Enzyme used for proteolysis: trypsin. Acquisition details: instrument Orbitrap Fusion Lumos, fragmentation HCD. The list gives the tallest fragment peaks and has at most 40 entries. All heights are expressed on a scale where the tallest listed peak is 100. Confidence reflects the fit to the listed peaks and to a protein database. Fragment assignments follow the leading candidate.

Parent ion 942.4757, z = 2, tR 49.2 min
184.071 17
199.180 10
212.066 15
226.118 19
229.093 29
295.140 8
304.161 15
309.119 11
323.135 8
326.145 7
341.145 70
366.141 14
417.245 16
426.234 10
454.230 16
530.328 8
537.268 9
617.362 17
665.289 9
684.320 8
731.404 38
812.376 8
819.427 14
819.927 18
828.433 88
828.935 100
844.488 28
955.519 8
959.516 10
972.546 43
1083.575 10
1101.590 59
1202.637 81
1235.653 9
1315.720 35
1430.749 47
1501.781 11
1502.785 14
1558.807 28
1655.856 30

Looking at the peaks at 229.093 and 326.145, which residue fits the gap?
Peak-to-peak difference 97.052; matches proline (P), residue mass 97.053.

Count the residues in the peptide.
It contains 17 residues.

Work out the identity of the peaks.
212.066 is b(2)-NH3+, 226.118 is PGA internal, 229.093 is b(2)+, 304.161 is y(2)+, 309.119 is b(3)-NH3+, 326.145 is b(3)+, 341.145 is PGAD internal, 366.141 is b(4)-NH3+, 417.245 is y(3)+, 454.230 is PGADL internal, 530.328 is y(4)+, 617.362 is y(5)+, 665.289 is b(7)-NH3+, 731.404 is y(6)+, 819.427 is y(15)-H2O++, 819.927 is y(15)-NH3++, 828.433 is y(15)++, 828.935 is y(15)++ isotope, 844.488 is y(7)+, 955.519 is y(8)-NH3+, 972.546 is y(8)+, 1083.575 is y(9)-H2O+, 1101.590 is y(9)+, 1202.637 is y(10)+, 1315.720 is y(11)+, 1430.749 is y(12)+, 1501.781 is y(13)+, 1502.785 is y(13)+ isotope, 1558.807 is y(14)+, 1655.856 is y(15)+

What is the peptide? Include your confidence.
NNPGADLTEQINSLLER
ID confidence: 99%
Other possibilities: none found

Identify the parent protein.
chitin synthase (CTHT_0030060, G0S3N8, Chaetomium thermophilum), residues 979 to 995.

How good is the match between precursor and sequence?
By calculation the m/z is 942.4765, which means an error of -0.9 ppm.